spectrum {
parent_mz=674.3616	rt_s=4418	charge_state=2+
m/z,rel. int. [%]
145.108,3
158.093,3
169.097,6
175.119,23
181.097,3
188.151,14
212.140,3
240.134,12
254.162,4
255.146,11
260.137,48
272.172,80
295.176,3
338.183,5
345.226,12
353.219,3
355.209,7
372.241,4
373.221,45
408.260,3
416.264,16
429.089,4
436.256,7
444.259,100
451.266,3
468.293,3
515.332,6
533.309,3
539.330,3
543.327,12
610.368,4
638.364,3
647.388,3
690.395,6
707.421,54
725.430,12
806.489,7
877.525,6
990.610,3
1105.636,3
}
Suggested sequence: [+144.1021]-DLAVPAALT[+79.9663]PR
Assignment confidence: 0.99
Monoisotopic mass: 1346.7081 Da
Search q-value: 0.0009
Interpreted peaks: tag ion = 145.108; y1-NH3 = 158.093; internal-PA = 169.097; y1 = 175.119; internal-PAA = 240.134; y2-H2O = 254.162; y2-NH3 = 255.146; b1 = 260.137; y2 = 272.172; a2 = 345.226; internal-PAAL = 353.219; b2-H2O = 355.209; b2 = 373.221; a3 = 416.264; b3 = 444.259; y4-H3PO4 = 468.293; a4 = 515.332; y5-H3PO4 = 539.330; b4 = 543.327; y6-H3PO4 = 610.368; y7-H3PO4 = 707.421; y8-H3PO4 = 806.489; b8-H2O = 877.525; y10-H3PO4 = 990.610

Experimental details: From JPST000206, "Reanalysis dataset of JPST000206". The sample was sourced from Homo sapiens. Sample conditions: strain: HCT116; material: cells; extract: IMAC phosphopeptide enrichment; itraq mix: metastatic clone (116, 117) and non-metastatic parent clone (114, 115). Proteins were cut into peptides with trypsin. Measurements were performed with LTQ Orbitrap Velos as the instrument.